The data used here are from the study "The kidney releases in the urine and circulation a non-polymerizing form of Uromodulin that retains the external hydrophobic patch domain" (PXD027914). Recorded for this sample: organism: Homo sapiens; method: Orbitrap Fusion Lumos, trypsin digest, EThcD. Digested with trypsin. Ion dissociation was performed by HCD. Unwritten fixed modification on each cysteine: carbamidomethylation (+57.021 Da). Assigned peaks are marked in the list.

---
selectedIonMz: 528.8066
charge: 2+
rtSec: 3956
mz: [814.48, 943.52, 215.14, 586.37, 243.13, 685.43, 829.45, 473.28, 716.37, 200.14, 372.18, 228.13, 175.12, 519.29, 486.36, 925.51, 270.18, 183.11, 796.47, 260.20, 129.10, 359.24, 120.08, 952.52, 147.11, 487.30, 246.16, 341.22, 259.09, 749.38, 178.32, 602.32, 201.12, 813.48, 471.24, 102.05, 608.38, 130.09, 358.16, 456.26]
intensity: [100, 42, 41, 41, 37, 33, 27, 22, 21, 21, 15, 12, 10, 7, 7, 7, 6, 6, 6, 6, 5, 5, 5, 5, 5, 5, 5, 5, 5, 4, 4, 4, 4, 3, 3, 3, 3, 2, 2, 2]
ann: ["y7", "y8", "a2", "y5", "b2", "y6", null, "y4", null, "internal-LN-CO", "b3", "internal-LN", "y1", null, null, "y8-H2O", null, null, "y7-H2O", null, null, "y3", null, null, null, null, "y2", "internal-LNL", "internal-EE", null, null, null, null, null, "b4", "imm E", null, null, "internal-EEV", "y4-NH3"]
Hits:
  IEEVLNLAR (confident)
Molecular formula: C46H81N13O15
Precursor mass error: +1.1 ppm
Share of listed intensity explained: 76%
Cleavages seen: 8 of 8
Neutral mass: 1055.599 Da
Residues the ladder does not order: none